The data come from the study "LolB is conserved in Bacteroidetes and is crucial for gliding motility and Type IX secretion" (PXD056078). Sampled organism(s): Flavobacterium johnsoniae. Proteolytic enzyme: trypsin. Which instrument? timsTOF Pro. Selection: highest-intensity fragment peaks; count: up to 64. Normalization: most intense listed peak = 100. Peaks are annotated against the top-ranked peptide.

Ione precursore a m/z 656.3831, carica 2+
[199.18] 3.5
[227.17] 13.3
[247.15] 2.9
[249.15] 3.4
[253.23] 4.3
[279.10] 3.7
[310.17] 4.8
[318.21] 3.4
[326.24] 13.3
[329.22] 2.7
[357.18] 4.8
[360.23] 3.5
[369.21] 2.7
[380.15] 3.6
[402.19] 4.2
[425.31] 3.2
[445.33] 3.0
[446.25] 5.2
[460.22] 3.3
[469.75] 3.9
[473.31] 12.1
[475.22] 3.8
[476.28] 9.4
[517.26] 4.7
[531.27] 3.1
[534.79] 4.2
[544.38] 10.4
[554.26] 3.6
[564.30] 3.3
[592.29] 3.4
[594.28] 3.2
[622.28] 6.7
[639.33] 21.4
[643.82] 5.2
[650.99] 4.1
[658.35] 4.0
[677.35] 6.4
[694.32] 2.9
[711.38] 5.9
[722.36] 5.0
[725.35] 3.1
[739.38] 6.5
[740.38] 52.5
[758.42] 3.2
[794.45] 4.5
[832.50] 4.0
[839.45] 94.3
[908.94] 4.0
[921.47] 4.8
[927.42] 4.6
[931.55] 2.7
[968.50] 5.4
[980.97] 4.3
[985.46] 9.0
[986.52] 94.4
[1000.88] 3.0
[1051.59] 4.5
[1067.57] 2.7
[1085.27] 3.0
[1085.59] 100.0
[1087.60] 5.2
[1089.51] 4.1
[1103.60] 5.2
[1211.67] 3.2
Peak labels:
199.18,a2
227.17,b2
279.10,int. YD
326.24,b3
473.31,b4
476.28,y4
534.79,y9-NH3^2
639.33,y5
722.36,y6-H2O
740.38,y6
839.45,y7
968.50,y8-H2O
986.52,y8
1067.57,y9-H2O
1085.59,y9
Suggested sequence: LLVFVTYDLTK
Certainty: very strong, 99%
Mods: none
Explained intensity: 68%
Protein match: DoxX protein (SAMN05444388_10477, A0A1M5M9B8)
Protein's organism: Flavobacterium johnsoniae
Order taken from the database: D8-K11